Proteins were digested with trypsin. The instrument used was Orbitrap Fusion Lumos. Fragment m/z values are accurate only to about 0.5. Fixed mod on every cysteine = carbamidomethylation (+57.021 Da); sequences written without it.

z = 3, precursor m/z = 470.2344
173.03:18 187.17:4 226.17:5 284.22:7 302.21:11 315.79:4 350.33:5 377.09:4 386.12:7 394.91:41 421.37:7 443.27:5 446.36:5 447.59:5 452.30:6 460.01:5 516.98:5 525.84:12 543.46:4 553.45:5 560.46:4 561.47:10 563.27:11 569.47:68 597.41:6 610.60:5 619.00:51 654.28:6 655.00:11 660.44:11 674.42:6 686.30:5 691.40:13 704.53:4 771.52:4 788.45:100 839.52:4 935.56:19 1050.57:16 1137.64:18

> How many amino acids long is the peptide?
Residues: 12.

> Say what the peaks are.
563.27	y4
691.40	y5 +Q
788.45	y6 +P
394.91	y6++
935.56	y7 +F
1050.57	y8 +D
525.84	y8++
1137.64	y9 +S
569.47	y9++
619.00	y10++ +V
654.28	y11++ +A
173.03	b2 +TA
674.42	y5-NH3
771.52	y6-NH3
516.98	y8-H2O++
560.46	y9-H2O++
302.21	b6-H2O++

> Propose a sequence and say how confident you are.
TAVSDFPQMREK
Conf.: high, 99%